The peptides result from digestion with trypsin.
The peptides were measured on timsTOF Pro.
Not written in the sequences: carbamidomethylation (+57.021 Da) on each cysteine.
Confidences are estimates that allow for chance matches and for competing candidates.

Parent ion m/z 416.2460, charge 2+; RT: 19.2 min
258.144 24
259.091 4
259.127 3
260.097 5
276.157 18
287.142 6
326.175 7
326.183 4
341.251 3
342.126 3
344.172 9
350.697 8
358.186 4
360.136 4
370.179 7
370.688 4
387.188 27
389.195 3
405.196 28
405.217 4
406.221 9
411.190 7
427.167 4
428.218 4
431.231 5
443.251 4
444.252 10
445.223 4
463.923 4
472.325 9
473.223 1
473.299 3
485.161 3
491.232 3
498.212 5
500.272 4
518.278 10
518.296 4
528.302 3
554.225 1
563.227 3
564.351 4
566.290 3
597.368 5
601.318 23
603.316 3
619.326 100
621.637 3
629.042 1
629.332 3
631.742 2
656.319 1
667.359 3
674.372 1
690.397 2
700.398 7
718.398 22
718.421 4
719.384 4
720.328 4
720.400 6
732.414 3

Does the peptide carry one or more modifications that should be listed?
None to report.

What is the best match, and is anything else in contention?
LVTLEEK, probability 0.99

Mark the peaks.
y2-18 = 258.144, int EE = 259.091, y2-17 = 259.127, y2 = 276.157, y6-18^2 = 350.697, y3-18 = 387.188, y3 = 405.196, int VTLE = 443.251, int TLEE = 473.223, y4-18 = 500.272, y4 = 518.278, y5-18 = 601.318, y5 = 619.326, b6-18 = 667.359, y6 = 718.398

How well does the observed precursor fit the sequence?
Computed m/z 416.2447, giving +3.0 ppm error.

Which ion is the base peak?
The ion at m/z 619.326 is y5, corresponding to the last 5 residues (TLEEK), charge 1+.